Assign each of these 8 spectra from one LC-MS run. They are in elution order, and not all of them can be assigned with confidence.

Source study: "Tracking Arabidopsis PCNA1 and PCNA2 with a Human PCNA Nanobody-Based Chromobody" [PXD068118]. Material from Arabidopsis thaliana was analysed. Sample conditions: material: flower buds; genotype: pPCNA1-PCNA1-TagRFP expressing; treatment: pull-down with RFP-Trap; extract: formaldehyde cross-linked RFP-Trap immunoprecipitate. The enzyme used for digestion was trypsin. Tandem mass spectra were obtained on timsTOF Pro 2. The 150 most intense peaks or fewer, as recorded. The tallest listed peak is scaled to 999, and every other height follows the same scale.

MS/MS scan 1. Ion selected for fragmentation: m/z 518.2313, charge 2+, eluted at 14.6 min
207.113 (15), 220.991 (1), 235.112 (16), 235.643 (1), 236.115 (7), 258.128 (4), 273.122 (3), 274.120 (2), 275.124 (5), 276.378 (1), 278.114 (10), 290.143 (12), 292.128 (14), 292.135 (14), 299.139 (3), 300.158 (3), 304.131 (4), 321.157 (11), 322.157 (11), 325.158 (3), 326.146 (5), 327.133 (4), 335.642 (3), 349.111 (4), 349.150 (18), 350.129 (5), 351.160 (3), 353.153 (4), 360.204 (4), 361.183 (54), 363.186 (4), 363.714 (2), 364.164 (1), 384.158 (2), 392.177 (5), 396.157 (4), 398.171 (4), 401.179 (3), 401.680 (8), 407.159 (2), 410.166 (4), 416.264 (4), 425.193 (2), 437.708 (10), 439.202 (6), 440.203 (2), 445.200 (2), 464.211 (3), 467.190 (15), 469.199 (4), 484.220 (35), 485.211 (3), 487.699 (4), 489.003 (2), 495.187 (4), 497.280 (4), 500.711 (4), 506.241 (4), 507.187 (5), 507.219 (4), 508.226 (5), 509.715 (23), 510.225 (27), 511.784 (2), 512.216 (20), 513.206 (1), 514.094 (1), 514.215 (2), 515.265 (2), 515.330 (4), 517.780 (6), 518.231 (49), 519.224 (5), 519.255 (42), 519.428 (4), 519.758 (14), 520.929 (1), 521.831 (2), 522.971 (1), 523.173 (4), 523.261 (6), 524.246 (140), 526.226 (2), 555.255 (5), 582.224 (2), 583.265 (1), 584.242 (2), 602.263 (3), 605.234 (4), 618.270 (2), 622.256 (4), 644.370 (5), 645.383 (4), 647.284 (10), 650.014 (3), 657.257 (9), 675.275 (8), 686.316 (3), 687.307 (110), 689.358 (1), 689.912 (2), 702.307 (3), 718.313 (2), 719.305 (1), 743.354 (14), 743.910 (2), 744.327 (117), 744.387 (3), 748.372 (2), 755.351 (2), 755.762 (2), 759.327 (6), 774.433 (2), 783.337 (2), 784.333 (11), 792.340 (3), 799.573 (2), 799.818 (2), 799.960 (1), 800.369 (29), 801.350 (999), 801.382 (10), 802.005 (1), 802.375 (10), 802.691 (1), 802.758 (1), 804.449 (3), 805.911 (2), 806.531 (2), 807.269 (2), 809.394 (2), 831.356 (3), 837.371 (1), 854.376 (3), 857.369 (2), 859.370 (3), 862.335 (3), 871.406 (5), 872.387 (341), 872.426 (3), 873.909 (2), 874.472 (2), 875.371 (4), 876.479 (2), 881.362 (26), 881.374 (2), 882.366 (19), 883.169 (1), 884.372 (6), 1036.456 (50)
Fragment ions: 510.225 is y4; 647.284 is y5; 744.327 is y6; 801.350 is y7; 401.179 is y7++; 872.387 is y8; 235.112 is b2; 292.128 is b3; 783.337 is y7-H2O; 784.333 is y7-NH3; 392.177 is y7-H2O++; 854.376 is y8-H2O; 274.120 is b3-H2O; 508.226 is b5-H2O; 207.113 is a2; 509.715 is parent-NH3++; 518.231 is parent++
Candidate peptides:
1) YAGPHSQ[+0.9840]M[+15.9949]K (0.85)
Error: -1.0 ppm
Order not shown by the fragments: S6-K9

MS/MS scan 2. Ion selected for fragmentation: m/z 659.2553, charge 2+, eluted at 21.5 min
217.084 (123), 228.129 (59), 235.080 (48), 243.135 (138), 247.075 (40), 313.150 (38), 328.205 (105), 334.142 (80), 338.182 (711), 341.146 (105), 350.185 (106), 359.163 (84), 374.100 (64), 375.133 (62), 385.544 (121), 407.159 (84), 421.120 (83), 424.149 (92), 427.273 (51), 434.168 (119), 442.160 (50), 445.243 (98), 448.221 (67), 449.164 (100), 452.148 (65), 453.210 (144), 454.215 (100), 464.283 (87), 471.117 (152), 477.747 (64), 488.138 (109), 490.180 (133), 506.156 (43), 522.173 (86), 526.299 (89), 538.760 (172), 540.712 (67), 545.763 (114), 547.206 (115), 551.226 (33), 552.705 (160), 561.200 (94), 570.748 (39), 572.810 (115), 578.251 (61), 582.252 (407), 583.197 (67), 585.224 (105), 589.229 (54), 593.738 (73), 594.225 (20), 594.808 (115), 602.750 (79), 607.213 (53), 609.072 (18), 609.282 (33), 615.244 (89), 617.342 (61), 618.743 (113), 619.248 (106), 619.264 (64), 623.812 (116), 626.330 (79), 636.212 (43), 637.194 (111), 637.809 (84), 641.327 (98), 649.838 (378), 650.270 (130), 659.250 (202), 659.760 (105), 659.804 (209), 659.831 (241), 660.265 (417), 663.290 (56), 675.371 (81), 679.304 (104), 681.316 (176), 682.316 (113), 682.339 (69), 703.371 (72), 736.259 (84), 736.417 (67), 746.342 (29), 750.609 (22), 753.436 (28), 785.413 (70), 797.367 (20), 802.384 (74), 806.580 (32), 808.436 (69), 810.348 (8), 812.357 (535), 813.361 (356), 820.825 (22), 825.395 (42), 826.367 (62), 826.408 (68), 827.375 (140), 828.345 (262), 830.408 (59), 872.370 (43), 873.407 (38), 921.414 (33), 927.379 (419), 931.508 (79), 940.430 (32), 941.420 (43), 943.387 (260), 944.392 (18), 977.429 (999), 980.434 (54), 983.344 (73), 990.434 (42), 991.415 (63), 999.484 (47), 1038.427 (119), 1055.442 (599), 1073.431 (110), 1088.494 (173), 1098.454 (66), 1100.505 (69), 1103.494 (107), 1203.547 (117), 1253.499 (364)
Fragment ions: 338.182 is y2; 453.210 is y3; 582.252 is y4; 681.316 is y5; 812.357 is y6; 927.379 is y7; 1055.442 is y8; 506.156 is b4; 637.194 is b5; 736.259 is b6; 1038.427 is y8-NH3; 374.100 is b3-NH3; 488.138 is b4-H2O; 375.133 is int. QDM; 682.316 is y5 isotope; 813.361 is y6 isotope
Candidate peptides:
1) N[+0.9840]M[+15.9949]QDMVEDYR (0.99)
Error: -4.0 ppm
Source protein: Keratin, type II cytoskeletal 1 (KRT1, P04264)
Order not shown by the fragments: N1-M2, Y9-R10

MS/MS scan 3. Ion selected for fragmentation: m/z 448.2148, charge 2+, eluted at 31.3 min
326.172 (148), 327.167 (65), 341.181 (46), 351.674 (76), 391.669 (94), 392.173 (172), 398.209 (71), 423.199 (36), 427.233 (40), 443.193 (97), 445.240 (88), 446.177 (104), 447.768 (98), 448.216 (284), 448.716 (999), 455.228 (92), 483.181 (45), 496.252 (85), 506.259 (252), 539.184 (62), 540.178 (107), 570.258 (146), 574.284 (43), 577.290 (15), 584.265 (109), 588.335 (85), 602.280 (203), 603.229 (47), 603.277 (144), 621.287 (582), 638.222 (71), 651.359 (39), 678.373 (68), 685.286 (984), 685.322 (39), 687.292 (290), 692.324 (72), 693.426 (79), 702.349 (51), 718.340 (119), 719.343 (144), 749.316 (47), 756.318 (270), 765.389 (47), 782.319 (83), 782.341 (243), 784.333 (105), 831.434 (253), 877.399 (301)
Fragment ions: 570.258 is y4; 685.286 is y5; 756.318 is y6; 326.172 is b3; 602.280 is b5; 749.316 is b6; 506.259 is y4-CH4SO; 621.287 is y5-CH4SO; 692.324 is y6-CH4SO; 455.228 is b4-H2O; 584.265 is b5-H2O; 685.322 is b6-CH4SO; 574.284 is a5; 448.216 is parent++
Candidate peptides:
1) [+26.0157]-IADFEM[+15.9949]K (0.85)
Error: -0.7 ppm
Order not shown by the fragments: F4-E5

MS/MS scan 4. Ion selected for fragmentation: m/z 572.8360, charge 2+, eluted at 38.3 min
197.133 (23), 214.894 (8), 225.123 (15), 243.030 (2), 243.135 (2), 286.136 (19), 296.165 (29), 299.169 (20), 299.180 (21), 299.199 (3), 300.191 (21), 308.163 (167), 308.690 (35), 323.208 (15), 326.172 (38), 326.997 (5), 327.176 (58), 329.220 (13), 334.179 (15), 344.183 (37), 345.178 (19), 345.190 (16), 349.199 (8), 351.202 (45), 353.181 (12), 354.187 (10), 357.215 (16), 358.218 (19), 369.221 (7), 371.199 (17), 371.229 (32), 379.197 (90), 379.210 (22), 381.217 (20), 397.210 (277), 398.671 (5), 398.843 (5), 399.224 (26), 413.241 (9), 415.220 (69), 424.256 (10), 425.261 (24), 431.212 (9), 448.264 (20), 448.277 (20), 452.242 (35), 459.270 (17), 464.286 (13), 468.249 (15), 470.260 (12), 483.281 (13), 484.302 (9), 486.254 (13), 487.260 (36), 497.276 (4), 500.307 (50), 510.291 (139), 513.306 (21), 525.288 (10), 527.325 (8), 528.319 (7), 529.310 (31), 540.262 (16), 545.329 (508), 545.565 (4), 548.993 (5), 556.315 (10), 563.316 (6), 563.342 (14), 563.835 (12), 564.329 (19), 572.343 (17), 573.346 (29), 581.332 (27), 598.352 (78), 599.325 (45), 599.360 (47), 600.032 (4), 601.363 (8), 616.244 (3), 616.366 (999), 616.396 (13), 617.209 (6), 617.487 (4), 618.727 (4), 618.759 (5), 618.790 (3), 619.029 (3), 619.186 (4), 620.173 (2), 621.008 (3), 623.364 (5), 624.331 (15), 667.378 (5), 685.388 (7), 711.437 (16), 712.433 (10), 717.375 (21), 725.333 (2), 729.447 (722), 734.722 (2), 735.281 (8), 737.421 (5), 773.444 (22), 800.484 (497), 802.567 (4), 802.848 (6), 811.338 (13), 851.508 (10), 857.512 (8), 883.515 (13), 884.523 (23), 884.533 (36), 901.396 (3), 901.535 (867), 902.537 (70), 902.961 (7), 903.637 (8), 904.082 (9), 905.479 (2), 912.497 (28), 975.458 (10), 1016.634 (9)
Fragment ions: 616.366 is y5; 308.690 is y5++; 729.447 is y6; 800.484 is y7; 901.535 is y8; 243.135 is b2; 344.183 is b3; 415.220 is b4; 357.215 is y3-NH3; 598.352 is y5-H2O; 711.437 is y6-H2O; 883.515 is y8-H2O; 884.523 is y8-NH3; 225.123 is b2-H2O; 326.172 is b3-H2O; 397.210 is b4-H2O; 510.291 is b5-H2O; 563.342 is parent-H2O++; 563.835 is parent-NH3++; 345.190 is b3 isotope; 599.360 is y5-H2O isotope; 902.537 is y8 isotope
Candidate peptides:
1) LETALELKAR isolated at M+1 (0.30)

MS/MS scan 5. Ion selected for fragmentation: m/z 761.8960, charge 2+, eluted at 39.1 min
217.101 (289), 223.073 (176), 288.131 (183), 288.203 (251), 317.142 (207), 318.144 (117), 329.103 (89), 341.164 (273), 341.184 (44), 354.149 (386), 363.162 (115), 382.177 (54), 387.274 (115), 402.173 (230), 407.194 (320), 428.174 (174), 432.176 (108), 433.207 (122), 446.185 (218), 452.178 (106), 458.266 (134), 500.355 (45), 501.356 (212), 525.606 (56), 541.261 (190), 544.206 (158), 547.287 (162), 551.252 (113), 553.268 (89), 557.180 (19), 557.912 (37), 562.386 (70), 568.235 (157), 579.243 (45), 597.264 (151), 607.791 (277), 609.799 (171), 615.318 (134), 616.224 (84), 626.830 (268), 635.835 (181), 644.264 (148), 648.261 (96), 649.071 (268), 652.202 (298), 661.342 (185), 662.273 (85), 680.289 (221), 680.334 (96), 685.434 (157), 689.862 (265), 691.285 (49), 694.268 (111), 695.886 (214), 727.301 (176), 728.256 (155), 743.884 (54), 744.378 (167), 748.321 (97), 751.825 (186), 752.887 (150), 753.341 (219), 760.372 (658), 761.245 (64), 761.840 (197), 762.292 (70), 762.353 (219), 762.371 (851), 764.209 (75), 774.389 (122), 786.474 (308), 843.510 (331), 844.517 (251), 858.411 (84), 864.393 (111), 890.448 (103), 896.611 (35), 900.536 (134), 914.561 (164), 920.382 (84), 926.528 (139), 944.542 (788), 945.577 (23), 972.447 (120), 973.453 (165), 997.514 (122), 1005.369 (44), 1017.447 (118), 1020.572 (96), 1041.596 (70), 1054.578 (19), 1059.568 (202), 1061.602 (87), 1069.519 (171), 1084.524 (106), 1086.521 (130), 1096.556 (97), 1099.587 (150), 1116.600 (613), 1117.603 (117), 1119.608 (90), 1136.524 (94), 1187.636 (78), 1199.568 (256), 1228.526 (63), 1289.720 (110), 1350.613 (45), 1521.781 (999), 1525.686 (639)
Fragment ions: 288.203 is y2; 387.274 is y3; 500.355 is y4; 685.434 is y6; 786.474 is y7; 843.510 is y8; 944.542 is y9; 1059.568 is y10; 1116.600 is y11; 1187.636 is y12; 407.194 is b4; 579.243 is b6; 680.289 is b7; 1136.524 is b12; 926.528 is y9-H2O; 1099.587 is y11-NH3; 635.835 is y13-H2O++; 217.101 is b2-H2O; 662.273 is b7-H2O; 752.887 is parent-H2O++; 844.517 is y8 isotope; 1117.603 is y11 isotope
Candidate peptides:
1) FSTAGDTGTANIVLR (0.75)

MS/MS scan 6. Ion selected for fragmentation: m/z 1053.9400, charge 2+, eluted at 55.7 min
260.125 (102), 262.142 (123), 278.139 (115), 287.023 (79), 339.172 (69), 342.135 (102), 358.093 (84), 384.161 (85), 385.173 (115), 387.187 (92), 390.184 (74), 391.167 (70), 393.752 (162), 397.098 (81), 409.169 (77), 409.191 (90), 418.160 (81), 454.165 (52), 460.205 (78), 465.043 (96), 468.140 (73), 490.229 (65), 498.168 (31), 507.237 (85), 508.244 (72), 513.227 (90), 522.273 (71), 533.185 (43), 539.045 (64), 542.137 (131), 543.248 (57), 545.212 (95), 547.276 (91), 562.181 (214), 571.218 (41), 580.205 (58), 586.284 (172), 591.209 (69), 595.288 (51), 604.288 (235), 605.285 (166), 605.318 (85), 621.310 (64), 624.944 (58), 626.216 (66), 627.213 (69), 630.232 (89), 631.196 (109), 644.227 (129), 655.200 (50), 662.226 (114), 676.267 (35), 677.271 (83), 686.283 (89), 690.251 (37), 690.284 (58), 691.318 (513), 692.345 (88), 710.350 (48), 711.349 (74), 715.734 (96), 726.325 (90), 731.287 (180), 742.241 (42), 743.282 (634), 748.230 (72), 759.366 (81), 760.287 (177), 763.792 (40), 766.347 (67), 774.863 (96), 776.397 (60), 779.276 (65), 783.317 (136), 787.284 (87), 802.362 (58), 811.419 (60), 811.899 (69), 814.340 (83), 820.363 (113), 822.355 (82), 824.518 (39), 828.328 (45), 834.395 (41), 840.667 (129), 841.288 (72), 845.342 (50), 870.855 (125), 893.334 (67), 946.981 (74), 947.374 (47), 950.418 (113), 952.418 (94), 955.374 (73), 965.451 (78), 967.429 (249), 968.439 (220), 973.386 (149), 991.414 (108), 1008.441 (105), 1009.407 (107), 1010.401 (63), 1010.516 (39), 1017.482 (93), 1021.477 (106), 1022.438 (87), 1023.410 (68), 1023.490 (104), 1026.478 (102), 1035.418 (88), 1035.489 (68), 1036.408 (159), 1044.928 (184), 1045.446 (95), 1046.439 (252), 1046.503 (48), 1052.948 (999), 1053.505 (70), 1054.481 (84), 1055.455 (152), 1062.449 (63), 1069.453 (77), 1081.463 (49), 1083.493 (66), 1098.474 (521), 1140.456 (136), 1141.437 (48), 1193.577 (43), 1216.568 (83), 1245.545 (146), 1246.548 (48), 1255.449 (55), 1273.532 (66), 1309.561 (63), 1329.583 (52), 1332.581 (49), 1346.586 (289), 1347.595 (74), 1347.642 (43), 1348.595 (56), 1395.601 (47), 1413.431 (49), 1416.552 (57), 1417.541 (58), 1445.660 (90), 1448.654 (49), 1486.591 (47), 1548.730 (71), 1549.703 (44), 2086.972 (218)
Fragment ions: 262.142 is y2; 604.288 is y5; 691.318 is y6; 820.363 is y7; 967.429 is y8; 1098.474 is y9; 1245.545 is y10; 1346.586 is y11; 1445.660 is y12; 662.226 is b7; 1009.407 is b10; 1140.456 is b11; 1416.552 is b13; 586.284 is y5-H2O; 802.362 is y7-H2O; 950.418 is y8-NH3; 1081.463 is y9-NH3; 1329.583 is y11-NH3; 822.355 is y14-H2O++; 743.282 is b8-H2O; 991.414 is b10-H2O; 1044.928 is parent-H2O++; 1045.446 is parent-NH3++; 968.439 is y8 isotope; 1246.548 is y10 isotope; 1347.595 is y11 isotope; 1348.595 is y11 2nd isotope
Candidate peptides:
1) ADDGSDTVTFMFESP[+15.9949]TQDK (0.45)

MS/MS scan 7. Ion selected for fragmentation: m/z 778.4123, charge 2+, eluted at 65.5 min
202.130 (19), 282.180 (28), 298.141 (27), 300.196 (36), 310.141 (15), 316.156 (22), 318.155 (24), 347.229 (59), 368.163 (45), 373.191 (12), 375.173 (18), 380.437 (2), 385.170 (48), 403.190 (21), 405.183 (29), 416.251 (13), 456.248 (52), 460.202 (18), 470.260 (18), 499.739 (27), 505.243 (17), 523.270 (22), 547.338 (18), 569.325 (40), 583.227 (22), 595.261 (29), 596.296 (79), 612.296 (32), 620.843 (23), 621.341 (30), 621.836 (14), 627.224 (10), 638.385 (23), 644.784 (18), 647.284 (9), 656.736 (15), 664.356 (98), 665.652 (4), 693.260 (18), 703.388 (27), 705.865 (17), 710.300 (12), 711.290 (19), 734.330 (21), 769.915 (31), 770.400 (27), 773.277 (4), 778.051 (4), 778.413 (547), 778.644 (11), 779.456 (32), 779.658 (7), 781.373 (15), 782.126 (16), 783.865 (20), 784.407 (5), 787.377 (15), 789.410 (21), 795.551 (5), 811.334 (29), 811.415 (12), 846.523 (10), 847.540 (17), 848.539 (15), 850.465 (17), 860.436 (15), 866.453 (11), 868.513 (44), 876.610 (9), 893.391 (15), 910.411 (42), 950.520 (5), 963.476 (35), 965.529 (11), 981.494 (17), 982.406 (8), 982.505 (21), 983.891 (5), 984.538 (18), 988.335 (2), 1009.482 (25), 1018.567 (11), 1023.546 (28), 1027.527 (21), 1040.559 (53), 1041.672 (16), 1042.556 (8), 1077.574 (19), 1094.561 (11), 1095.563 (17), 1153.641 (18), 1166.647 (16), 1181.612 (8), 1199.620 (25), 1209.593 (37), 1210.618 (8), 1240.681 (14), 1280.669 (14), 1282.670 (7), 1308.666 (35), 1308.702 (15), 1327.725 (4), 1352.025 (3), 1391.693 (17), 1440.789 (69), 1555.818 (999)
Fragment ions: 347.229 is y3; 547.338 is y5; 846.523 is y8; 1040.559 is y10; 1153.641 is y11; 1240.681 is y12; 620.843 is y12++; 1327.725 is y13; 664.356 is y13++; 1440.789 is y14; 316.156 is b3; 403.190 is b4; 710.300 is b7; 811.334 is b8; 910.411 is b9; 1009.482 is b10; 1209.593 is b12; 1308.666 is b13; 416.251 is y4-H2O; 965.529 is y9-H2O; 1023.546 is y10-NH3; 298.141 is b3-H2O; 385.170 is b4-H2O; 1391.693 is b14-H2O; 1280.669 is a13; 778.413 is parent++; 1555.818 is parent; 621.341 is y12++ isotope
Candidate peptides:
1) DLSSIGDTVVISVTK plus a sodium ion in place of a proton (+21.982 Da), site not determined (0.90)

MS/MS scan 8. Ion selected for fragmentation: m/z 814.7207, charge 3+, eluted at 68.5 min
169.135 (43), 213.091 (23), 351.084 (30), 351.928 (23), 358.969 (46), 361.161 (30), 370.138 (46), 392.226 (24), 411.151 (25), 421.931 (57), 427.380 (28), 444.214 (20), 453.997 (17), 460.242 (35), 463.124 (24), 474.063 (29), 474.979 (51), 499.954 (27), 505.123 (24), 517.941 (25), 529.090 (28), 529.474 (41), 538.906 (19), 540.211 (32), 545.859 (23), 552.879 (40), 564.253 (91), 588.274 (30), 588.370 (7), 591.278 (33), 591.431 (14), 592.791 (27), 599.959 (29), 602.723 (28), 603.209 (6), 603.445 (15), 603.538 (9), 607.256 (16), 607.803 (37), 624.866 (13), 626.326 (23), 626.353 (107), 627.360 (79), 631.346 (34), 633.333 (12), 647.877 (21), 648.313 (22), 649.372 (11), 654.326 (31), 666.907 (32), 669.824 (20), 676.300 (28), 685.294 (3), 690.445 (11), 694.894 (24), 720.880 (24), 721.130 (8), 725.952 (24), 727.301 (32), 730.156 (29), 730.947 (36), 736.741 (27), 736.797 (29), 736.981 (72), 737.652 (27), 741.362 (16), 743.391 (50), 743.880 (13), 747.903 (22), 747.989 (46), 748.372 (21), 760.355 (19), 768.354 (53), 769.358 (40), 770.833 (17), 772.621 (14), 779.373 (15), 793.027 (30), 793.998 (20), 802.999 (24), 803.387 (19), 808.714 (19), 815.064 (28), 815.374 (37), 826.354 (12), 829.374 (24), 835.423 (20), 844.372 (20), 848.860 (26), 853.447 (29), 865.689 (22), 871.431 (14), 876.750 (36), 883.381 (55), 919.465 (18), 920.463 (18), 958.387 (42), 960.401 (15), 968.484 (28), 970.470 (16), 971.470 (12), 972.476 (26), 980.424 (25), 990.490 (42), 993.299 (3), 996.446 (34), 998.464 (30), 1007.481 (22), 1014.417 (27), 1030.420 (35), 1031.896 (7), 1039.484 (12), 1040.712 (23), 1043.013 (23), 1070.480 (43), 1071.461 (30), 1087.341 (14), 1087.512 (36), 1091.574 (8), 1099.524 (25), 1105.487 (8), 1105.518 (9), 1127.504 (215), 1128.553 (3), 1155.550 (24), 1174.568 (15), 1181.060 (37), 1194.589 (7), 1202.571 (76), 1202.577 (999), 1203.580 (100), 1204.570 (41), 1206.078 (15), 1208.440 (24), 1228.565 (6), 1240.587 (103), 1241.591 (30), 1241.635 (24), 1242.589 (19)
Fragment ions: 919.465 is y7; 460.242 is y7++; 990.490 is y8; 1105.518 is y9; 1202.577 is y10; 743.391 is y13++; 1099.524 is y19++; 588.274 is b5; 1070.480 is b9; 1127.504 is b10; 564.253 is b10++; 1240.587 is b11; 972.476 is y8-H2O; 1087.512 is y9-H2O; 592.791 is y10-H2O++; 808.714 is parent-H2O+++; 370.138 is int. SEH[+15.9949]; 920.463 is y7 isotope; 1203.580 is y10 isotope; 1241.591 is b11 isotope; 1242.589 is b11 2nd isotope
Candidate peptides:
1) LMDIDSEH[+15.9949]LGIPDAEYH[+15.9949]SIVR (0.35)